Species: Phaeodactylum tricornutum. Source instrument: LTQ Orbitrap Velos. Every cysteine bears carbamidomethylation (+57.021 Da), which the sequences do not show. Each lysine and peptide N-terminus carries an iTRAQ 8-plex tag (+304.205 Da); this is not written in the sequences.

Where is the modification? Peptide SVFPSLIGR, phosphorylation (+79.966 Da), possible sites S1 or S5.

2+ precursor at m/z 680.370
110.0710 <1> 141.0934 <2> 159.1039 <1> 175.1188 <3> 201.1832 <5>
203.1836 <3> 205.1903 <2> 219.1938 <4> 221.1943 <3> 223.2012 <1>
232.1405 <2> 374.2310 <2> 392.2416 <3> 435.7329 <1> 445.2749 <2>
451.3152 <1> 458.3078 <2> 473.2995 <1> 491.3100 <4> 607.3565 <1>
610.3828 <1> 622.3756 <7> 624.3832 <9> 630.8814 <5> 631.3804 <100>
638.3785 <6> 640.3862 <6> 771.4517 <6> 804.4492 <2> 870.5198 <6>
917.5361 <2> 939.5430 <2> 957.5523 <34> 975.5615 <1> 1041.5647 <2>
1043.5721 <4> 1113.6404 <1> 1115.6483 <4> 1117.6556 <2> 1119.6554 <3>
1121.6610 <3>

Looking at b_1 at 392.2416, b_2 at 491.3100 and b_3 at 638.3785, the match is with S5, not with S1. The residue carrying it is S5: SVFPS(ph)LIGR.

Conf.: 0.99
Peak assignments: y_1 = 175.1188, y_2 = 232.1405, y_4 = 458.3078, b_1 = 392.2416, b_2 = 491.3100, b_3 = 638.3785, y_6-H3PO4 = 624.3832, y_7-H3PO4 = 771.4517, y_8-H3PO4 = 870.5198, b_2-H2O = 473.2995, b_5-H3PO4 = 804.4492, b_6-H3PO4 = 917.5361, a_3 = 610.3828, parent-H3PO4²⁺ = 631.3804